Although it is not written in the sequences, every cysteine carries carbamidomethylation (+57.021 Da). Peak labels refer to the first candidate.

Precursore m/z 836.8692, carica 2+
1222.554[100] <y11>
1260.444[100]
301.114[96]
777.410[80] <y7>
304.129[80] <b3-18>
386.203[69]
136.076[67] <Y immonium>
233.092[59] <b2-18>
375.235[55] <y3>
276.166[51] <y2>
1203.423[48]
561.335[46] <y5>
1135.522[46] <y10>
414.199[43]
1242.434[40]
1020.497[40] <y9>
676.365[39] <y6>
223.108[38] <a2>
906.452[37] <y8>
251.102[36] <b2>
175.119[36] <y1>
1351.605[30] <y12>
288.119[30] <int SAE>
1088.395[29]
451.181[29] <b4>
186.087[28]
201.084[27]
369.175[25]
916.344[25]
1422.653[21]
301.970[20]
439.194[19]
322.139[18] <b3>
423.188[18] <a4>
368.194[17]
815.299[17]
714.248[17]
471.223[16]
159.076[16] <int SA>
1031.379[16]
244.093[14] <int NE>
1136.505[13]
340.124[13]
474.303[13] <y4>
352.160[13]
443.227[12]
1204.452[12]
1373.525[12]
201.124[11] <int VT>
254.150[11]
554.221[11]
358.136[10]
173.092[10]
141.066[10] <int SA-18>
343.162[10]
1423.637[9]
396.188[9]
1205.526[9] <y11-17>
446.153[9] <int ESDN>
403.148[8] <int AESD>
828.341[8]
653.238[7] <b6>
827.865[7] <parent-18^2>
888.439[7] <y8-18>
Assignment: YSAESDNETDSVVTR - 99%
Mods: none; Calculated mass: 1671.7224 Da; Mass error: +0.9 ppm; Explained intensity: 56%; Bonds covered: 13 of 14; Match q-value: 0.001

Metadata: Source organism: Arabidopsis thaliana. Tissues homogenized, trypsin digested; full proteome fractionated by hydrophilic strong anion exchange (24 fractions), phosphopeptides IMAC-enriched and basic RP fractionated; native SEC (Superose 6, 80 fractions); DDA on Q Exactive HF. Proteins were digested with trypsin. The instrument in this experiment was Q Exactive HF; ions were fragmented by HCD.